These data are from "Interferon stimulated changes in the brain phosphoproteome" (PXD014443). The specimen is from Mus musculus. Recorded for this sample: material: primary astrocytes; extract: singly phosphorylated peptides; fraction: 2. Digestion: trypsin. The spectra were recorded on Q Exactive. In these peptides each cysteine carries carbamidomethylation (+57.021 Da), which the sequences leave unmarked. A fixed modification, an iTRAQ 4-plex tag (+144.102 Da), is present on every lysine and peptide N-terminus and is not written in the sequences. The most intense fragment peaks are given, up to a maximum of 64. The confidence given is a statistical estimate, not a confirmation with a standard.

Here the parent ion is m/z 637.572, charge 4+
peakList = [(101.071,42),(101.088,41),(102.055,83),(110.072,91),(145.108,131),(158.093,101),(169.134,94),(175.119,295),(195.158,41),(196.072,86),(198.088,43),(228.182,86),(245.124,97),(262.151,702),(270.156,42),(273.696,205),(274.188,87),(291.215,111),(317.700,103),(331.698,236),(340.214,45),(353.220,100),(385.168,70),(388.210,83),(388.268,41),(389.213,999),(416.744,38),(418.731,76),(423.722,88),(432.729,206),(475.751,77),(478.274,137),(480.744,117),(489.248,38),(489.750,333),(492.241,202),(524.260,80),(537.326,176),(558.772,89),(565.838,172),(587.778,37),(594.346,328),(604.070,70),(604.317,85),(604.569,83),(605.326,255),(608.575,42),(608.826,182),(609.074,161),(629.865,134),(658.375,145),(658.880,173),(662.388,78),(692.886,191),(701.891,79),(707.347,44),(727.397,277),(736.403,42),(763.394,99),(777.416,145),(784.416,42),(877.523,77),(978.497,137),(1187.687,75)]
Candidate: KMNDSNS(+79.97)SGAGGPVKITESR
Conf.: likely, 80%
Runners-up: KMNDSNSS(+79.97)GAGGPVKITESR - long shot, 15%
Source protein: Ras-related protein Rab-8B (Rab8b, P61028) | Location: 176-195 | Species: Mus musculus | Neutral mass: 2546.259 Da
Assignments (top candidate): y1 (175.119), y2 (262.151), y4 (492.241), y5 (605.326), y6 (877.523), y8^2 (537.326), y9^2 (565.838), y10 (1187.687), y10^2 (594.346), y11^2 (629.865), y12^2 (658.375), y13^2 (701.891), b3 (662.388), b3^2 (331.698), b4 (777.416), b4^2 (389.213), b5^2 (432.729), b6 (978.497), b6^2 (489.750), y1-NH3 (158.093), y2-NH3 (245.124), y13-H2O^2 (692.886), y14-H3PO4^2 (736.403), b5-H2O^2 (423.722), b6-H2O^2 (480.744), b7-H3PO4^2 (524.260), imm(E) (102.055), whole tag (145.108), y12^2+i (658.880)